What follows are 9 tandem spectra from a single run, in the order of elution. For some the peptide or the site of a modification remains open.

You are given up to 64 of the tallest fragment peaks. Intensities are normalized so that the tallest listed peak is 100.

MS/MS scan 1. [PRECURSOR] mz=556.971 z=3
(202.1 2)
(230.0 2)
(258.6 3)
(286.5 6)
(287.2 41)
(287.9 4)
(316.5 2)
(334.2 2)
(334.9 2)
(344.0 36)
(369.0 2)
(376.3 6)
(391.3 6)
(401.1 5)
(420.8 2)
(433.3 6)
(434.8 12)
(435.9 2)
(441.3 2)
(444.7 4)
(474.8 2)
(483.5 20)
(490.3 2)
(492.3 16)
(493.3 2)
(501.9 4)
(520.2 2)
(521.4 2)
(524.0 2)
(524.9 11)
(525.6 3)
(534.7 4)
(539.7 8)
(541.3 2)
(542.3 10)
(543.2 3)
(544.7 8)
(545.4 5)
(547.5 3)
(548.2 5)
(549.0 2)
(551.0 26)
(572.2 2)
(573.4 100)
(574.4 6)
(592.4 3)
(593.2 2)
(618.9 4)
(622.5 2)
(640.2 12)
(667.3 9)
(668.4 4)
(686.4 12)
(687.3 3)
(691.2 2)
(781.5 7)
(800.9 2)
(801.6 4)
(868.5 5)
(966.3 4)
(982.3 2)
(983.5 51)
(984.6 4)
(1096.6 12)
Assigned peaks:
376.3,y1 +K[TMT6plex]
433.3,y2 +G
573.4,y4 +GT[Dehydrated]
287.2,y4^2+
686.4,y5 +I
344.0,y5^2+
801.6,y6 +D
444.7,y7^2+ +S
501.9,y8^2+ +N
441.3,b2 +[TMT6plex]-NP
667.3,b4 +PE
781.5,b5 +N
868.5,b6 +S
434.8,b6^2+
983.5,b7 +D
492.3,b7^2+
1096.6,b8 +I
618.9,b10^2+ +GT[Dehydrated]
483.5,b7-H2O^2+
539.7,b8-H2O^2+
551.0,precursor-H2O^3+
574.4,y4 isotope
687.3,y5 isotope
Best candidate: [TMT6plex]-NPPENSDIGT[Dehydrated]GK[TMT6plex] (90%)
Molecular formula: C66[13C]8H119N17[15N]2O24
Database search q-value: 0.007
Protein match: Eukaryotic translation initiation factor 5 (Eif5, P59325)

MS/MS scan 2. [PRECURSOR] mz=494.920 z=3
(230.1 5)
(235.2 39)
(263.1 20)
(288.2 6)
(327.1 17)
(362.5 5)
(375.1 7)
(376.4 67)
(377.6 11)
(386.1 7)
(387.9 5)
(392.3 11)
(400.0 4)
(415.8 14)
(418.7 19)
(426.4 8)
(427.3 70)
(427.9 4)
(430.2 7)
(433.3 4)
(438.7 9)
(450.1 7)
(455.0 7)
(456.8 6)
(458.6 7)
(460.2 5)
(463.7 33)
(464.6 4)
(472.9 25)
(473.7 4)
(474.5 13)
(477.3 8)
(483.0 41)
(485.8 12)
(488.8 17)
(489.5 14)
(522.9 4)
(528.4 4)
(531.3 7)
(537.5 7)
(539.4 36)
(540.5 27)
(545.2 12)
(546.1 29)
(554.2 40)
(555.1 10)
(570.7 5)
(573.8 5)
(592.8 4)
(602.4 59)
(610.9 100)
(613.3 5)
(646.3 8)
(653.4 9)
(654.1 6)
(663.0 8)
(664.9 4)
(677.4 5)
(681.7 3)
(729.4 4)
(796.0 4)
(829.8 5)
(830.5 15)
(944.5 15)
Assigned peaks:
376.4,y1 +K[TMT6plex]
539.4,y2 +Y
653.4,y3 +N
610.9,y8^2+
263.1,b2 +DF
392.3,b3 +E
729.4,b6 +SHI
830.5,b7 +T
415.8,b7^2+
944.5,b8 +N
472.9,b8^2+
554.2,b9^2+ +Y
463.7,b8-H2O^2+
545.2,b9-H2O^2+
235.2,a2
Best candidate: DFESHITNYK[TMT6plex] (98%)
Molecular formula: C64[13C]4H100N15[15N]O21
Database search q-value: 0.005
Protein match: Eukaryotic translation initiation factor 3 subunit C (Eif3c, Q8R1B4)

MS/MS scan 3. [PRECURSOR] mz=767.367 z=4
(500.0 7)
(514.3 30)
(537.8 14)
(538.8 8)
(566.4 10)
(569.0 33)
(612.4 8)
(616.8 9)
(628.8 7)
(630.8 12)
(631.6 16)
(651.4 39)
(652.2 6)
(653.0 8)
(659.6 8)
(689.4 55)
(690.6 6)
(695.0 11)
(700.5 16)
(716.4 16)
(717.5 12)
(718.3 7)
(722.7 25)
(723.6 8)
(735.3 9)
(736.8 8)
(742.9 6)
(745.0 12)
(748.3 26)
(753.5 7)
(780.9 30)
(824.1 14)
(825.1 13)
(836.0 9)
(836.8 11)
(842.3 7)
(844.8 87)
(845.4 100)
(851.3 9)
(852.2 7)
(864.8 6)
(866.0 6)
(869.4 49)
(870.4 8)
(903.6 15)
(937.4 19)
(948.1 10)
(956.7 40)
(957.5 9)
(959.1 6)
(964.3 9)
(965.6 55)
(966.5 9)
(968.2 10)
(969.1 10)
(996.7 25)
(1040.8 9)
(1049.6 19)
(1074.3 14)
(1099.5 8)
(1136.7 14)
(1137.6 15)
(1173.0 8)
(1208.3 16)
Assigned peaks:
514.3,y4
651.4,y5 +H
869.4,y7 +FA
1136.7,y10 +PAV
569.0,y10^2+
612.4,y11^2+ +S
689.4,y13^2+ +PG
903.6,y17^2+
968.2,y18^2+ +E
996.7,y19^2+ +G
937.4,b6
537.8,b7^2+ +H
566.4,b8^2+ +G
630.8,b9^2+ +E
716.4,b11^2+ +GN
844.8,b13^2+ +QE
965.6,b16^2+ +PGS
1049.6,b18^2+ +PA
1208.3,b21^2+ +VFA
866.0,y16-H2O^2+
836.0,b13-H2O^2+
652.2,y5 isotope
870.4,y7 isotope
Best candidate: [TMT6plex]-SC[Carbamidomethyl]SMELHGEGNQEPGSPAVFAHPLER with an M+1 precursor (98%)
Molecular formula: C127[13C]4H202N37[15N]O43S2
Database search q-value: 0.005
Protein match: DENN domain-containing protein 4C (Dennd4c, A6H8H2)

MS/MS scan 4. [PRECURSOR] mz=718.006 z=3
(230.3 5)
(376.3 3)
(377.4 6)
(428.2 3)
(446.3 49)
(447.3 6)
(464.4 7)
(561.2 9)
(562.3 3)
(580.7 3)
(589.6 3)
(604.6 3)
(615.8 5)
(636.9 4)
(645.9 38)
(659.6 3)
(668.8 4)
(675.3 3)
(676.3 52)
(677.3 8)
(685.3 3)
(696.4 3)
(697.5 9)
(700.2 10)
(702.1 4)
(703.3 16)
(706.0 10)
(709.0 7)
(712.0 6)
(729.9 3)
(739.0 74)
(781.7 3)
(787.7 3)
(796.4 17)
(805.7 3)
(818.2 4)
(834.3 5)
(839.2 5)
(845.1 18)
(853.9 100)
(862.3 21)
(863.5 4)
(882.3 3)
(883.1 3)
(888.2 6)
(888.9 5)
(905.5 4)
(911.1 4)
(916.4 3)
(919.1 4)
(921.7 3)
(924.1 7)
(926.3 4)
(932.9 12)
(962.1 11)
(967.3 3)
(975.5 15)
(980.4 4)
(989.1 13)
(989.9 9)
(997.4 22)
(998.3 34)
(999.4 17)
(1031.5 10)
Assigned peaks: no assignments
Best candidate: no confident match

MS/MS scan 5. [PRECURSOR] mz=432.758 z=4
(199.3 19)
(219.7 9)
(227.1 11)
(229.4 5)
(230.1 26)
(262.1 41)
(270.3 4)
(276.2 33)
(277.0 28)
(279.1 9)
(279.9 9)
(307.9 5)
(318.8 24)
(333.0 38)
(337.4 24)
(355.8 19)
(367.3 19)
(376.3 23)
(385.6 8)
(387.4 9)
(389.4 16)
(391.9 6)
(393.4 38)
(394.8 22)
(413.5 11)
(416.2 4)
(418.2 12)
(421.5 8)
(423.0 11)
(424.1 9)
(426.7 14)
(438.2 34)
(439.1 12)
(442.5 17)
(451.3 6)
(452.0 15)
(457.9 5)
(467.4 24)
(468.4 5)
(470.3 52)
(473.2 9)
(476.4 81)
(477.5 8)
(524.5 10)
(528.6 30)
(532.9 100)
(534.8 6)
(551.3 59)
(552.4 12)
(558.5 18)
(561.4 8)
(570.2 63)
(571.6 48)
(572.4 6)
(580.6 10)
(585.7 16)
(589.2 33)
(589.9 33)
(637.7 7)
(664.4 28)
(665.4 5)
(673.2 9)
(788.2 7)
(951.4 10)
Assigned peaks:
376.3,y1 +K[TMT6plex]
558.5,y3 +LS[Dehydrated]
279.9,y3^2+
337.4,y4^2+ +D
788.2,y5 +D
394.8,y5^2+
951.4,y6 +Y
476.4,y6^2+
532.9,y7^2+ +I
589.2,y8^2+ +I
367.3,b1 +[TMT6plex]-H
438.2,b2 +A
219.7,b2^2+
551.3,b3 +L
276.2,b3^2+
664.4,b4 +I
333.0,b4^2+
389.4,b5^2+ +I
528.6,b7^2+ +YD
585.7,b8^2+ +D
385.6,y5-H2O^2+
439.1,b2 isotope
552.4,b3 isotope
665.4,b4 isotope
Best candidate: [TMT6plex]-HALIIYDDLS[Dehydrated]K[TMT6plex] (85%); or none of these (15%)
Molecular formula: C75[13C]8H132N16[15N]2O21
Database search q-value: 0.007

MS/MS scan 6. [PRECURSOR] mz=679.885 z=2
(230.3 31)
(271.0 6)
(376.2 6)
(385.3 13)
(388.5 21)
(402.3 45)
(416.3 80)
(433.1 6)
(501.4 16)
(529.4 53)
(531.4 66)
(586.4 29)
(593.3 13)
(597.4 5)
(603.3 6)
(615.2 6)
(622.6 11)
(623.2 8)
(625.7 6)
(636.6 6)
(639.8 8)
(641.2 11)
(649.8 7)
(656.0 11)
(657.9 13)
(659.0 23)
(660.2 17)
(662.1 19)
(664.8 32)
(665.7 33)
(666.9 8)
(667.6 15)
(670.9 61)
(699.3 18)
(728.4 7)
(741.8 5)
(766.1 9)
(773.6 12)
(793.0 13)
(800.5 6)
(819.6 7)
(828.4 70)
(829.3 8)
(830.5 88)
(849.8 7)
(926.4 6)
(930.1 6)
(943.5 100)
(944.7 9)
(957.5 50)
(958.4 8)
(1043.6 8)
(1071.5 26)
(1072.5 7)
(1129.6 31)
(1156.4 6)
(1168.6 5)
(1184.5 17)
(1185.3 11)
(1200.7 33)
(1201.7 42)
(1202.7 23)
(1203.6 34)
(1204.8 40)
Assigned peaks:
402.3,y3 +NLR
531.4,y4 +E
773.6,y6 +LE
830.5,y7 +G
943.5,y8 +I
416.3,b1 +[TMT6plex]-W
529.4,b2 +I
586.4,b3 +G
699.3,b4 +L
828.4,b5 +E
957.5,b6 +E
1071.5,b7 +N
1184.5,b8 +L
385.3,y3-NH3
926.4,y8-NH3
501.4,a2
800.5,a5
1043.6,a7
670.9,precursor-H2O^2+
829.3,b5 isotope
944.7,y8 isotope
958.4,b6 isotope
1072.5,b7 isotope
1185.3,b8 isotope
Best candidate: [TMT6plex]-WIGLEENLR (99%)
Molecular formula: C59[13C]4H100N15[15N]O17
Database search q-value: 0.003
Protein match: Band 3 anion transport protein (Slc4a1, P04919)
Cleavage: one end was not made by the enzyme

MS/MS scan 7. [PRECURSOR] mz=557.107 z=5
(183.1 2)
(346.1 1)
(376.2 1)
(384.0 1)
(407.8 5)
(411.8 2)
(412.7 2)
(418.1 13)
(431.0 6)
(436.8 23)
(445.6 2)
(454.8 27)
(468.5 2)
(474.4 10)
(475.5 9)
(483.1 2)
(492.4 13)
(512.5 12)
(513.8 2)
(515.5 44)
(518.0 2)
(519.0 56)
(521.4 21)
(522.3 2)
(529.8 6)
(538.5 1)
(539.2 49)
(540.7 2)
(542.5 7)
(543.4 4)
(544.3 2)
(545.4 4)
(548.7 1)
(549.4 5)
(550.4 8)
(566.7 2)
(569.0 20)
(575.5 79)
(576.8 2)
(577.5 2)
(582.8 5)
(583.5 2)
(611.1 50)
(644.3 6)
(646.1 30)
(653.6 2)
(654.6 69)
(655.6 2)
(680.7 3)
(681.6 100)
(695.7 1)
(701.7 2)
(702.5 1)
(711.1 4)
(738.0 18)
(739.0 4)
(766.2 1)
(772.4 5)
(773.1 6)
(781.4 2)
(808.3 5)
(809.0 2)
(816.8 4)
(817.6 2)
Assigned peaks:
418.1,y5^2+
519.0,y7^2+ +SD
575.5,y8^2+ +L
611.1,y9^2+ +A
654.6,y10^2+ +S
711.1,y11^2+ +L
474.4,y11^3+
454.8,b7^2+
512.5,b8^2+ +D
569.0,b9^2+ +L
646.1,b11^2+ +PG
681.6,b12^2+ +A
738.0,b13^2+ +L
816.8,b15^2+ +SA
Best candidate: [TMT6plex]-NAAGHLDDLPGALSALSDLHAHK[TMT6plex] (99%)
Molecular formula: C116[13C]8H199N33[15N]2O37
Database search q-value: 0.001
Cleavage: one end was not made by the enzyme

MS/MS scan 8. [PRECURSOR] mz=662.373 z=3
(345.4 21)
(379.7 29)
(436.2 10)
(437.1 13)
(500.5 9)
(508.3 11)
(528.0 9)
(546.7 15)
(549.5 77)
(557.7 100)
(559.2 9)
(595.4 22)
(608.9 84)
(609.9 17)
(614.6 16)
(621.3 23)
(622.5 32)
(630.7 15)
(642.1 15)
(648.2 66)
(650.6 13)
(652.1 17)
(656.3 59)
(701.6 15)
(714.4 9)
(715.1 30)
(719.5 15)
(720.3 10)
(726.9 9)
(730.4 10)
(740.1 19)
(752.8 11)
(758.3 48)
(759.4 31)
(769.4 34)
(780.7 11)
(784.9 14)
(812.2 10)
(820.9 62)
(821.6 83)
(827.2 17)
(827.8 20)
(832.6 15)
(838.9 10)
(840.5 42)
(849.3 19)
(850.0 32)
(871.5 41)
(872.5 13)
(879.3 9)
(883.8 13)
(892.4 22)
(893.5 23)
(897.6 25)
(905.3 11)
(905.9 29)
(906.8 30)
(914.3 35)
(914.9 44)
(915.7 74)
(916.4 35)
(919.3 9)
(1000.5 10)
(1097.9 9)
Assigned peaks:
656.3,y6
769.4,y7 +I
557.7,y10^2+ +PPE[Cation:Na]
614.6,y11^2+ +L
820.9,y14^2+ +YLH
508.3,b2 +[TMT6plex]-DY
621.3,b3 +L
758.3,b4 +H
379.7,b4^2+
871.5,b5 +L
436.2,b5^2+
608.9,b8^2+ +PPE[Cation:Na]
715.1,b10^2+ +IV
850.0,b13^2+ +PAT
905.9,b14^2+ +L
1000.5,y9-NH3
840.5,b13-H2O^2+
730.4,a4 or y13-H2O^2+
872.5,b5 isotope
Best candidate: [TMT6plex]-DYLHLPPEIVPATLR, carrying a sodium ion in place of a proton (+21.982 Da) at an undetermined site (90%)

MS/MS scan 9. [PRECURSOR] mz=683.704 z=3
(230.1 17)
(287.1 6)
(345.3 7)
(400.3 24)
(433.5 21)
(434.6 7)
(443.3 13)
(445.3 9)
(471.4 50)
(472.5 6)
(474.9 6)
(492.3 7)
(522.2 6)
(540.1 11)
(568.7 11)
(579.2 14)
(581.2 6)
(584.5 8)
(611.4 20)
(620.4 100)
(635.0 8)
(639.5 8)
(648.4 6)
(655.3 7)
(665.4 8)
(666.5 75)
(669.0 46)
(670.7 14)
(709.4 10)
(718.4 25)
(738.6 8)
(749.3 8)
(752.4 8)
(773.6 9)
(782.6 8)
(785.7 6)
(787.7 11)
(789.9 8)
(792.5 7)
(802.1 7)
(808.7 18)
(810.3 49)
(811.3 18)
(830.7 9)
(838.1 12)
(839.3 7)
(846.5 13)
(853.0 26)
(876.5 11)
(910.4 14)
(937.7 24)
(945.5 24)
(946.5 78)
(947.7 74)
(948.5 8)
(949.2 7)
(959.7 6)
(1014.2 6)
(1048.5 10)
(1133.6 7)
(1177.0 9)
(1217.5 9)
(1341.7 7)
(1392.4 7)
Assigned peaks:
433.5,y2 +GK[TMT6plex]
709.4,y4 +YL
810.3,y5 +T
666.5,y10^2+
787.7,y12^2+ +LE
853.0,y13^2+ +M
345.3,b1 +[TMT6plex]-D
718.4,b4 +MLE
876.5,b6 +AS
620.4,b9^2+ +ILD[Cation:Na]
752.4,b11^2+ +TY
792.5,y5-H2O
611.4,b9-H2O^2+
434.6,y2 isotope
811.3,y5 isotope
Best candidate: [TMT6plex]-DMLEASILDTYLGK[TMT6plex] plus a sodium ion in place of a proton (+21.982 Da), site not determined (90%)

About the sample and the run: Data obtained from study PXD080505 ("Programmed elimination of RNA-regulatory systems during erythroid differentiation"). The study's record names Homo sapiens and Mus musculus. The digest was prepared with trypsin. The peptide ions were fragmented by CID. Fragments were measured at unit resolution, so match them within 0.5 m/z.